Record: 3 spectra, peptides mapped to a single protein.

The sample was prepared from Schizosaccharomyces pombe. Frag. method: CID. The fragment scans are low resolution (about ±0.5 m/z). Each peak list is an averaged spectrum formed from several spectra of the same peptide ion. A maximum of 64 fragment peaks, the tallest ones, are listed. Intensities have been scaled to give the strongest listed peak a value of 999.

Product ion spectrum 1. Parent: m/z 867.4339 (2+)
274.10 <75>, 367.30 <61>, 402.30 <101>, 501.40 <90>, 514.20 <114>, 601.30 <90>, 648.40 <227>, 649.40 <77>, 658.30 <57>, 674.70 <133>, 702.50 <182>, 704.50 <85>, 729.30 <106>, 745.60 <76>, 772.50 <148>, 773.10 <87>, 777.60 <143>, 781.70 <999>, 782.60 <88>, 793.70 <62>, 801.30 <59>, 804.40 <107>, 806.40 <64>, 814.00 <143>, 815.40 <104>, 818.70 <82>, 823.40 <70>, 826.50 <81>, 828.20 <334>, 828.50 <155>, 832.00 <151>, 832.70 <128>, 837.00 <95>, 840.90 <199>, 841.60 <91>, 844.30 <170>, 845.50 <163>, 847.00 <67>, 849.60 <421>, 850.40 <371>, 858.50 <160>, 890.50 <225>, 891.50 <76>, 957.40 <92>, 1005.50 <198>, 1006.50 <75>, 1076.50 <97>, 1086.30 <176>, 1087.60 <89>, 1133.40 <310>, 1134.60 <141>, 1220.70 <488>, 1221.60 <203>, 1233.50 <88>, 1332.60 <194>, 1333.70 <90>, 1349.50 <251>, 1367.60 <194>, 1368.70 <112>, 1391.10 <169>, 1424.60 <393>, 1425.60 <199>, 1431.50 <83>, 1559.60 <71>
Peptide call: ATHGFSGADLEFVVQR
Estimated confidence: confident
Fragment matches: [(367.30, "b4"), (402.30, "y3"), (501.40, "y4"), (514.20, "b5"), (601.30, "b6"), (648.40, "y5"), (649.40, "y5 isotope"), (658.30, "b7"), (729.30, "b8"), (777.60, "y6"), (781.70, "y14^2+"), (832.00, "y15^2+"), (844.30, "b9"), (858.50, "precursor-H2O^2+"), (890.50, "y7"), (891.50, "y7 isotope"), (957.40, "b10"), (1005.50, "y8"), (1006.50, "y8 isotope"), (1076.50, "y9"), (1086.30, "b11"), (1133.40, "y10"), (1134.60, "y10 isotope"), (1220.70, "y11"), (1221.60, "y11 isotope"), (1233.50, "b12"), (1332.60, "b13"), (1333.70, "b13 isotope"), (1367.60, "y12"), (1368.70, "y12 isotope"), (1424.60, "y13"), (1425.60, "y13 isotope"), (1431.50, "b14"), (1559.60, "b15")]

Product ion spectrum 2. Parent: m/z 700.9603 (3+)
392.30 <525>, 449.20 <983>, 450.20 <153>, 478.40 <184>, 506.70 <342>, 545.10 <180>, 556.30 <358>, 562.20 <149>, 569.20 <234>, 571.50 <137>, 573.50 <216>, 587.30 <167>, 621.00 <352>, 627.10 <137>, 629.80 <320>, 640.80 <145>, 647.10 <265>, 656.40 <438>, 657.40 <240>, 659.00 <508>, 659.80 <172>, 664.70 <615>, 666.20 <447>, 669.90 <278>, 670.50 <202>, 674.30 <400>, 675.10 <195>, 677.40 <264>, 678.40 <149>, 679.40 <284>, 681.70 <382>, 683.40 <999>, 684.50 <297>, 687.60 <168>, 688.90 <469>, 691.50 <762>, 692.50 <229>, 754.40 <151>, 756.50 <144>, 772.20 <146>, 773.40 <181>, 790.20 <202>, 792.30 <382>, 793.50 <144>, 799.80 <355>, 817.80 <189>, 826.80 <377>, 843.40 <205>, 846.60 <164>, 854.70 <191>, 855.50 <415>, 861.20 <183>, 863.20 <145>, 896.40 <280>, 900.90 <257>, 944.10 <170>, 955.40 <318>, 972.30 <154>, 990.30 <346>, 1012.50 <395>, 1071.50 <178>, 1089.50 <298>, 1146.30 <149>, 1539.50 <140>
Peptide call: EDEESSLAEVGYDDIGGC(cam)R
Estimated confidence: confident
Fragment matches: [(392.30, "y3"), (449.20, "y4"), (450.20, "y4 isotope"), (478.40, "y8^2+"), (506.70, "y9^2+"), (545.10, "b10^2+"), (556.30, "y10^2+"), (562.20, "y5 or a5"), (621.00, "y11^2+"), (656.40, "y12^2+"), (677.40, "y6"), (678.40, "y6 isotope"), (756.50, "y14^2+"), (790.20, "b7"), (792.30, "y7"), (799.80, "y15^2+"), (817.80, "b15-H2O^2+"), (826.80, "b15^2+"), (843.40, "b8-H2O"), (846.60, "b16-H2O^2+"), (855.50, "b16^2+"), (955.40, "y8"), (990.30, "b9"), (1012.50, "y9"), (1071.50, "b10-H2O"), (1089.50, "b10"), (1539.50, "b14")]

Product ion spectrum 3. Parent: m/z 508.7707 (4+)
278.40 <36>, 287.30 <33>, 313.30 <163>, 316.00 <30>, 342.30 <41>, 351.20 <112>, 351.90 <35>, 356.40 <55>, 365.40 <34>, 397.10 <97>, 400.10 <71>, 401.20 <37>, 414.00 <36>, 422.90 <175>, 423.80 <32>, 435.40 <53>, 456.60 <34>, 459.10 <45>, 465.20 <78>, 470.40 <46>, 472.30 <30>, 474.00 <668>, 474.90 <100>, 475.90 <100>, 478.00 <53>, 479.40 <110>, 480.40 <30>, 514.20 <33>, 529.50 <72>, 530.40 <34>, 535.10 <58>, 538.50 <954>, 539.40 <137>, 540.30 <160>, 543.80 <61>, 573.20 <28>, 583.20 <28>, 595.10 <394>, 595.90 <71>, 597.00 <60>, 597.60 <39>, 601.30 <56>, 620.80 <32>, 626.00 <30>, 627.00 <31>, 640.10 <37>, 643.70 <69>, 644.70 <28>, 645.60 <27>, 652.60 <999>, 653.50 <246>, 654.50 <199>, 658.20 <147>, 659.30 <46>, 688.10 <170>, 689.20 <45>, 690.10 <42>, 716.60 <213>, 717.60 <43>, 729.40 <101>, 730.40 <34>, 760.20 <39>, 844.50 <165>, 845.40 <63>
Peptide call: ATHGFSGADLEFVVQRAVK
Estimated confidence: confident
Fragment matches: [(397.10, "y10^3+"), (422.90, "b9^2+"), (474.00, "y8^2+"), (479.40, "b10^2+"), (514.20, "b5"), (538.50, "y9^2+"), (595.10, "y10^2+"), (652.60, "y11^2+"), (658.20, "b7 or b13-H2O^2+"), (688.10, "y12^2+"), (716.60, "b14^2+ or y13^2+"), (729.40, "b8"), (730.40, "b8 isotope"), (844.50, "b9"), (845.40, "b9 isotope")]

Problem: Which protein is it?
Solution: Cell division cycle protein 48 (cdc48, Q9P3A7).

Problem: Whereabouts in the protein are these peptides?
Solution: EDEESSLAEVGYDDIGGCR (212-230), ATHGFSGADLEFVVQR (697-712), ATHGFSGADLEFVVQRAVK (697-715).

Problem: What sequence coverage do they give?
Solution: Of 815 residues, they cover 38 (5%).